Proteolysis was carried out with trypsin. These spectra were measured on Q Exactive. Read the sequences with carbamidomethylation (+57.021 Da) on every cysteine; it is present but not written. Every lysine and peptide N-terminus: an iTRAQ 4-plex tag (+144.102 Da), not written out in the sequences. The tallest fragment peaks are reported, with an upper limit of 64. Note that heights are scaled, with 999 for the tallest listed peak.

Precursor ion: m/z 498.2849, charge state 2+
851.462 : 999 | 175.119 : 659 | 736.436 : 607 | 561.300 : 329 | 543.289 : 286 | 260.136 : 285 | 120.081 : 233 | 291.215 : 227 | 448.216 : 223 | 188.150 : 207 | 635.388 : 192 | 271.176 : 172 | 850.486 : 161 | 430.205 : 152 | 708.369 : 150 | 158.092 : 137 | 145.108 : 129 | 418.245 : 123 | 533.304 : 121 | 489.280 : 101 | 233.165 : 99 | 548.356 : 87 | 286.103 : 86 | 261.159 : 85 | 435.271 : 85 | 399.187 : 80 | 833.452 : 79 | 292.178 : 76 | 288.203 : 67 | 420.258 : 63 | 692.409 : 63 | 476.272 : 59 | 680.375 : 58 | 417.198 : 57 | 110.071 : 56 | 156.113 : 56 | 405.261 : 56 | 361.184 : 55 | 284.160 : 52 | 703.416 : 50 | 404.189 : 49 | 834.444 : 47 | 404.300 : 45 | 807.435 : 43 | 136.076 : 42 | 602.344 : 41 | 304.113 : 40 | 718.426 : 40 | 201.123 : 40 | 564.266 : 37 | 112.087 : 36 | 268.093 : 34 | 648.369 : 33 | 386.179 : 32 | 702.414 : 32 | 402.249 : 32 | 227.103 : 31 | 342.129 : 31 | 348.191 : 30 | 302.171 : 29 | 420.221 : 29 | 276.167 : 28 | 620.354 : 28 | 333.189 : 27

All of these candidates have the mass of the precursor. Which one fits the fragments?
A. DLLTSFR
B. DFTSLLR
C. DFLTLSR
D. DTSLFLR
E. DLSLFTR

Best fit: D
Matching the b and y ions to the spectrum gives 3 for A, 5 for B, 3 for C, 11 for D and 4 for E.

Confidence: 99%
Assignments: imm(R-NH3) = 112.087; imm(F) = 120.081; cleaved tag = 145.108; y1-NH3 = 158.092; y1 = 175.119; internal SL = 201.123; internal LF-CO = 233.165; b1 = 260.136; internal LF = 261.159; y2-NH3 = 271.176; internal TSL-H2O = 284.160; y2 = 288.203; internal TSL = 302.171; a2 = 333.189; internal SLF = 348.191; b2 = 361.184; y3-NH3 = 418.245; a3 = 420.221; b3-H2O = 430.205; y3 = 435.271; b3 = 448.216; precursor-H2O++ = 489.280; a4 = 533.304; b4-H2O = 543.289; y4 = 548.356; b4 = 561.300; y5 = 635.388; a5 = 680.375; b5 = 708.369; y6-H2O = 718.426; y6 = 736.436